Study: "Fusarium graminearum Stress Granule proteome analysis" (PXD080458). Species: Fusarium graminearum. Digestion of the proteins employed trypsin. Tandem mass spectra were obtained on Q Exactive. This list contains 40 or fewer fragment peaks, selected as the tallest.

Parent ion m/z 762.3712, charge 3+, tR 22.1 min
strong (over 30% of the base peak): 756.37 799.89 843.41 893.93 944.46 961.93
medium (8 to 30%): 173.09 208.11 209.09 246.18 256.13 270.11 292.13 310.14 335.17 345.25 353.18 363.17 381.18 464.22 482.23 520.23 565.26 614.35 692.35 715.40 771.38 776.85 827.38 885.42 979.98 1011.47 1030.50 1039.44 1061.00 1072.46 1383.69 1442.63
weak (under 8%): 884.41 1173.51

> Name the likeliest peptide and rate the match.
QPTATTSGSAPANRDDTPGDVVK (0.99)

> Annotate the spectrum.
y2 at 246.18, y3 at 345.25, y6 at 614.35, y7 at 715.40, y13 at 1383.69, y13 2+ at 692.35, y16 2+ at 799.89, y17 2+ at 843.41, y18 2+ at 893.93, y19 2+ at 944.46, y20 2+ at 979.98, y21 2+ at 1030.50, y18-NH3 2+ at 885.42, b2-H2O at 208.11, b2-NH3 at 209.09, b3-NH3 at 310.14, b4-NH3 at 381.18, b5-NH3 at 482.23, b10-H2O at 884.41, b16-H2O 2+ at 776.85, b17-H2O 2+ at 827.38, b20-H2O 2+ at 961.93, b21-H2O 2+ at 1011.47, b22-H2O 2+ at 1061.00, prec-H2O 3+ at 756.37, int TA at 173.09, int SAP at 256.13, int PGD at 270.11

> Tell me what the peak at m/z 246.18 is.
The signal at m/z 246.18 is annotated y2: the last 2 residues (VK), charge 1+.

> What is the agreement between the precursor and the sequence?
Theory gives m/z 762.3717; the error is then -0.6 ppm.

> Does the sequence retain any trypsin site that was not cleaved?
1, located after R14.